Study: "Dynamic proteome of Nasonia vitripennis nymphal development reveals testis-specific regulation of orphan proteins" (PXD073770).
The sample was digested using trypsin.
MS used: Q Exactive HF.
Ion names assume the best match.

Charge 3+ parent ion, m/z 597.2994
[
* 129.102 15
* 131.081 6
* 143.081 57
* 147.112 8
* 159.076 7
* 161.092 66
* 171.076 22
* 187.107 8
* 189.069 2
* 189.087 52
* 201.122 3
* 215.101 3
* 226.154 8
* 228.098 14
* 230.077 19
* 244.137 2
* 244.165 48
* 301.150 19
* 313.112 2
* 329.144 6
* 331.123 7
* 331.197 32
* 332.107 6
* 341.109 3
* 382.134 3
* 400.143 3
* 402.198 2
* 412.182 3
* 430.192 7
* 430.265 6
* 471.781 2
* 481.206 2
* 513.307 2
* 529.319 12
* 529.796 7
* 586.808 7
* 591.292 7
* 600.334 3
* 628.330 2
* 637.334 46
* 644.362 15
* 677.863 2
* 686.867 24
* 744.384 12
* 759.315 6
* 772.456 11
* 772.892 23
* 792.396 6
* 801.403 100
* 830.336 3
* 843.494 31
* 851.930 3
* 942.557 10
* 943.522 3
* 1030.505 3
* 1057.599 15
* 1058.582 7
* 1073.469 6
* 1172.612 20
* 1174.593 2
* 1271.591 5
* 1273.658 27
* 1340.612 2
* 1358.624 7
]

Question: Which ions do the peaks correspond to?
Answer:
y(1)	147.112
y(2)	244.165
y(3)	331.197
y(4)	430.265
y(6)	644.362
y(7)	772.456
y(8)	843.494
y(9)	942.557
y(9)++	471.781
y(10)	1057.599
y(11)	1172.612
y(11)++	586.808
y(12)	1273.658
y(12)++	637.334
y(13)++	686.867
y(14)++	744.384
y(15)++	772.892
y(16)++	801.403
y(17)++	851.930
b(2)	189.087
y(1)-H2O	129.102
y(2)-H2O	226.154
y(12)-H2O++	628.330
y(13)-H2O++	677.863
y(16)-H2O++	792.396
b(2)-H2O	171.076
b(3)-H2O	228.098
b(5)-H2O	400.143
a(2)	161.092
precursor-H2O+++	591.292
int(TG-CO)	131.081
int(TG)	159.076
int(VS)	187.107
int(VT)	201.122
int(DV)	215.101
int(GGD)	230.077
int(GGDV)	329.144
int(TGGD)	331.123
int(TDD)	332.107

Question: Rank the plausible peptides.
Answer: STGGDVTDDVAKDVVSPK
Confidence: confident, 99%

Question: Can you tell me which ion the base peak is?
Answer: The identity of the m/z 801.403 peak is y(16)++: the last 16 residues (GGDVTDDVAKDVVSPK), charge 2+.

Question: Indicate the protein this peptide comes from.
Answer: Uncharacterized protein (100116369, A0A7M7LLB1), residues 110 to 127.

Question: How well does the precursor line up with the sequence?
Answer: Theory gives m/z 597.2987; the error is then +1.2 ppm.

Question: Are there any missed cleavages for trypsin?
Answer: 1, after K12.